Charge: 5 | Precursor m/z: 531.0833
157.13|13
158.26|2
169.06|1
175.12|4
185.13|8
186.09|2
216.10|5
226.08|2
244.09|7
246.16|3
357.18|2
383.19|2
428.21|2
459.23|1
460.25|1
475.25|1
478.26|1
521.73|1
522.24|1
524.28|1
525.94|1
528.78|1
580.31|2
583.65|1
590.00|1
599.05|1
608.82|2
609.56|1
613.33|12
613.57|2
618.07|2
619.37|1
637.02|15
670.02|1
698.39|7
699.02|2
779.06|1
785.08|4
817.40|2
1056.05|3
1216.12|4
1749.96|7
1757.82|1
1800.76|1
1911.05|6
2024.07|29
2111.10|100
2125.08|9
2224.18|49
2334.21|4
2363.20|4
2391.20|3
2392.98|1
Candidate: SLVGLGGTKSISISVAGGGGGFGAAGGFGGR (weak)
Observed mass: 2650.380 Da
Fragment annotation:
157.13|13 = ?
158.26|2 = ?
169.06|1 = ?
175.12|4 = y1+
185.13|8 = ?
186.09|2 = ?
216.10|5 = ?
226.08|2 = ?
244.09|7 = ?
246.16|3 = ?
357.18|2 = ?
383.19|2 = ?
428.21|2 = ?
459.23|1 = ?
460.25|1 = ?
475.25|1 = ?
478.26|1 = ?
521.73|1 = ?
522.24|1 = ?
524.28|1 = ?
525.94|1 = ?
528.78|1 = ?
580.31|2 = ?
583.65|1 = ?
590.00|1 = ?
599.05|1 = ?
608.82|2 = ?
609.56|1 = ?
613.33|12 = ?
613.57|2 = ?
618.07|2 = ?
619.37|1 = ?
637.02|15 = ?
670.02|1 = ?
698.39|7 = ?
699.02|2 = ?
779.06|1 = ?
785.08|4 = ?
817.40|2 = ?
1056.05|3 = ?
1216.12|4 = ?
1749.96|7 = ?
1757.82|1 = ?
1800.76|1 = ?
1911.05|6 = ?
2024.07|29 = ?
2111.10|100 = ?
2125.08|9 = y25+
2224.18|49 = ?
2334.21|4 = y28-H2O+
2363.20|4 = b28+
2391.20|3 = ?
2392.98|1 = ?

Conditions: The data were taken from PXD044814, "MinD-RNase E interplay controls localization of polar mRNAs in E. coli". This sample is of Escherichia coli origin. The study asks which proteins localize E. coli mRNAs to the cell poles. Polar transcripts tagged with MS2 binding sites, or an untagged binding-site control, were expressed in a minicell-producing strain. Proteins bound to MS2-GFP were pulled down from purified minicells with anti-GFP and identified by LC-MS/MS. Conditions of this sample: strain: chi1488 (minicell-producing); material: minicells (cell poles); extract: anti-GFP pull-down of MS2-GFP-bound RNA, on-bead tryptic digest. enzyme=trypsin. Instrument = Q Exactive Plus. Charge deconvolution was applied to those fragments whose charge was readable.